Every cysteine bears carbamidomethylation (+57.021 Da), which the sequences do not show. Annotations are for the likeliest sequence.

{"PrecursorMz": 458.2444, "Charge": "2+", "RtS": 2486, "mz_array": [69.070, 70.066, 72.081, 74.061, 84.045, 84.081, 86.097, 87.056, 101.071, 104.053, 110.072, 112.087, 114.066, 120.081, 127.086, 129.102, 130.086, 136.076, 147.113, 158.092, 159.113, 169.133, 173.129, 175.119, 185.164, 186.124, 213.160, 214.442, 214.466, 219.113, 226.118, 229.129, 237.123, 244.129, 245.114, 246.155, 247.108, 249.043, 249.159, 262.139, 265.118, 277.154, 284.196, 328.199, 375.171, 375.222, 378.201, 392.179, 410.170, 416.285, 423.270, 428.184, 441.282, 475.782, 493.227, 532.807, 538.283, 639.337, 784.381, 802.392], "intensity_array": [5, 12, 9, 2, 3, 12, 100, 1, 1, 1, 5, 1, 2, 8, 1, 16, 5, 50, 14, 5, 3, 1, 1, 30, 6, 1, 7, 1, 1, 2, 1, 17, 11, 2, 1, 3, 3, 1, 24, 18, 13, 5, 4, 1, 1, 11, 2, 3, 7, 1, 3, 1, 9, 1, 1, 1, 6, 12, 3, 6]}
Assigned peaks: 74.061 = immonium T; 84.081 = immonium K-NH3; 86.097 = immonium L/I; 129.102 = y1-H2O+; 130.086 = y1-NH3+; 136.076 = immonium Y; 147.113 = y1+; 237.123 = int. YT-CO; 244.129 = y2-H2O+; 245.114 = y2-NH3+; 247.108 = int. YT-H2O; 249.159 = a2+; 262.139 = y2+; 265.118 = int. YT; 277.154 = b2+; 375.222 = y3+; 378.201 = b3+; 392.179 = int. YLD; 410.170 = int. YTY-H2O; 428.184 = int. YTY; 493.227 = int. TYLD; 538.283 = y4+; 639.337 = y5+; 784.381 = y6-H2O+; 802.392 = y6+
Possible peptides: {"IYTYLDK": 0.99}
Chemical formula: C44H66N8O13 | Calculated monoisotopic mass: 914.4749 Da | Precursor error: -0.7 ppm | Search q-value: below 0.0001 | Order taken from the database: none

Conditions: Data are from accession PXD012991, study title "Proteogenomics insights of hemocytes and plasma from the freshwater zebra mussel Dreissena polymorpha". The material is from Dreissena polymorpha. Enzymatic digestion was performed using trypsin. Acquisition was done on Q Exactive.